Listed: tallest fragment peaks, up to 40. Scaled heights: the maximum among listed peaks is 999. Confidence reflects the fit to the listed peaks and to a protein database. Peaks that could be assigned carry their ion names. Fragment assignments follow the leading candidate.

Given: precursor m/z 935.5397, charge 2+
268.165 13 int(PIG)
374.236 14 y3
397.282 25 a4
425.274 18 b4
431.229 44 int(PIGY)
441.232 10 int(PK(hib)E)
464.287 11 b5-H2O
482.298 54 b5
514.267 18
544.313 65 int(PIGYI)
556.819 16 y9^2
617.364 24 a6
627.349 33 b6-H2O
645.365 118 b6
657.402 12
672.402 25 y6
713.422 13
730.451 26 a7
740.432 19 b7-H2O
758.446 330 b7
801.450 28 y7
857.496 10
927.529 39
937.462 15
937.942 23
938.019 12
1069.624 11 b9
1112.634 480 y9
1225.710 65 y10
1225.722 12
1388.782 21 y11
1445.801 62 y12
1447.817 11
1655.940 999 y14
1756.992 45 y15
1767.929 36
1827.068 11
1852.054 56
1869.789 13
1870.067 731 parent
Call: LTPIGYIPK(hib)ENALNLK (90%)
Mods: hydroxyisobutyrylation on K9
Molecular formula: C87H144N20O25
Monoisotopic mass: 1869.0611 Da
Precursor mass error: +2.0 ppm
Bonds covered: 9 of 15
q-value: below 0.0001
Protein: Phosphoenolpyruvate carboxykinase, cytosolic [GTP] (Pck1, Q9Z2V4)
Location: 552-567
Taxon: Mus musculus
Precursor neutral mass: 1869.065 Da

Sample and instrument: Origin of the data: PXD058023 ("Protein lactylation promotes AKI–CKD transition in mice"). The sample is from Mus musculus. The sample: material: kidney. The digesting enzyme was trypsin. Measured on timsTOF Pro. Multiply charged fragments may be listed at their singly charged m/z, since the data were charge-deconvoluted.